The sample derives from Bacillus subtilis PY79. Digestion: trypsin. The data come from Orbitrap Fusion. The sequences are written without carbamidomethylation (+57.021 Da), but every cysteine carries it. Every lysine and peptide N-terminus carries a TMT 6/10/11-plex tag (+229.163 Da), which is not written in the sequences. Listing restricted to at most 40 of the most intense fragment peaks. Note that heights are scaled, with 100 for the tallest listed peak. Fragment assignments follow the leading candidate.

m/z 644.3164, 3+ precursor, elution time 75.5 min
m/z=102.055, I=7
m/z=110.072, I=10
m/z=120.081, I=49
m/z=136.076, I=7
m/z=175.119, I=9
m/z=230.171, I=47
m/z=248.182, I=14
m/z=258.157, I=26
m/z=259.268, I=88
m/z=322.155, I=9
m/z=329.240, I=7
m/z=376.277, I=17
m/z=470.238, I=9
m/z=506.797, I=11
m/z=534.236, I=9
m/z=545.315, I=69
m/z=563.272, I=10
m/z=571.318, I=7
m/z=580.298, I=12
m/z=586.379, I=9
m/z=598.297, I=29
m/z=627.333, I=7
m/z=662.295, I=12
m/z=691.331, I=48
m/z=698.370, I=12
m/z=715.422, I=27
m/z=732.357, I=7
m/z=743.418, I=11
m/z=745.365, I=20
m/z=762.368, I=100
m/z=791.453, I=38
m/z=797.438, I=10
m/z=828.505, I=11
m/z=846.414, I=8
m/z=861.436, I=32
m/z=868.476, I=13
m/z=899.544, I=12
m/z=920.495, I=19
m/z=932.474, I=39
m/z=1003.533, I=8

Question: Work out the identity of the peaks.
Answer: {"175.119": "y(1)", "322.155": "y(2)", "534.236": "y(4)", "662.295": "y(6)", "329.240": "b(1)", "545.315": "b(3)", "791.453": "b(5)", "920.495": "b(6)", "258.157": "y(2)-CH4SO", "470.238": "y(4)-CH4SO", "598.297": "y(6)-CH4SO", "745.365": "y(7)-CH4SO", "846.414": "y(8)-CH4SO", "1003.533": "b(7)-H2O", "102.055": "imm E", "120.081": "imm F", "230.171": "intact tag"}

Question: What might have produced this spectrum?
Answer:
1) VTDVFETTFGAPDM[+15.9949]R, 0.99

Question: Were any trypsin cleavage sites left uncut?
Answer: No missed sites.

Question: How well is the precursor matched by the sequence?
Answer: Error -3.7 ppm vs. calculated m/z 644.3188.

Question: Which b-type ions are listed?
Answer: b1, b3, b5 and b6.

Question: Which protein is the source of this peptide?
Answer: Uncharacterized protein YhfF (yhfF, O07604), residues 72 to 86.